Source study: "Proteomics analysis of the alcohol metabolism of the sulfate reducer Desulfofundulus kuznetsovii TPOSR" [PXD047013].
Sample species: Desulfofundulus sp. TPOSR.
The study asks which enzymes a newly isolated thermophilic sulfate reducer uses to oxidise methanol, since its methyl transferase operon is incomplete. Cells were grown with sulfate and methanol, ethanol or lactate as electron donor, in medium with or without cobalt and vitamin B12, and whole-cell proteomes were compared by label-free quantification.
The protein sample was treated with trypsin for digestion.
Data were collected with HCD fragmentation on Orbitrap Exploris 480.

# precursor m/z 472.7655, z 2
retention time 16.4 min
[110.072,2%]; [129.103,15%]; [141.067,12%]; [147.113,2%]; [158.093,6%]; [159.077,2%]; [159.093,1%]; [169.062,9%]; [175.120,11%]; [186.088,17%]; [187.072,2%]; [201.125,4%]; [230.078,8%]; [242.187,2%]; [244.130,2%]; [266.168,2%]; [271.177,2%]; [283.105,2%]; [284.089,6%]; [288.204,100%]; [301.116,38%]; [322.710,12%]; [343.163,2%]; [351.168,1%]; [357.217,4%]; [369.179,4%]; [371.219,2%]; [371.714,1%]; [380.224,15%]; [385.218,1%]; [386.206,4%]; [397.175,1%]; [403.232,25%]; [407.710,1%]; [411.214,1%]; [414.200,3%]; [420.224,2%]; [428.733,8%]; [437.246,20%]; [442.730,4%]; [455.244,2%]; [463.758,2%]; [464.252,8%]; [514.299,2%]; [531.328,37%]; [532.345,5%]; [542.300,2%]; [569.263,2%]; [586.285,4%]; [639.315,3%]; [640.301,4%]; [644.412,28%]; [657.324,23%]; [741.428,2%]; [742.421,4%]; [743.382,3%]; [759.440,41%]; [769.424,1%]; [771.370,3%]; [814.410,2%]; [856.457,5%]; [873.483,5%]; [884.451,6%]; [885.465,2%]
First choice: ANDLKDLR (firm)
Formula: C39H69N13O14; Calculated monoisotopic mass: 943.5087 Da; Precursor error: +8.2 ppm; Explained intensity: 84%; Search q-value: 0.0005; Measured neutral mass: 943.516 Da; Order taken from the database: none
Interpreted peaks: 175.120 is y1; 288.204 is y2; 403.232 is y3; 531.328 is y4; 266.168 is y4 2+; 644.412 is y5; 322.710 is y5 2+; 759.440 is y6; 380.224 is y6 2+; 873.483 is y7; 437.246 is y7 2+; 186.088 is b2; 301.116 is b3; 414.200 is b4; 542.300 is b5; 657.324 is b6; 271.177 is y2-NH3; 385.218 is y3-H2O; 386.206 is y3-NH3; 514.299 is y4-NH3; 741.428 is y6-H2O; 371.219 is y6-H2O 2+; 371.714 is y6-NH3 2+; 856.457 is y7-NH3; 428.733 is y7-NH3 2+; 169.062 is b2-NH3; 283.105 is b3-H2O; 284.089 is b3-NH3; 397.175 is b4-NH3; 639.315 is b6-H2O; 640.301 is b6-NH3; 158.093 is a2; 463.758 is precursor-H2O 2+; 464.252 is precursor-NH3 2+; 230.078 is internal ND; 242.187 is internal LK; 244.130 is internal KD; 343.163 is internal NDL; 357.217 is internal DLK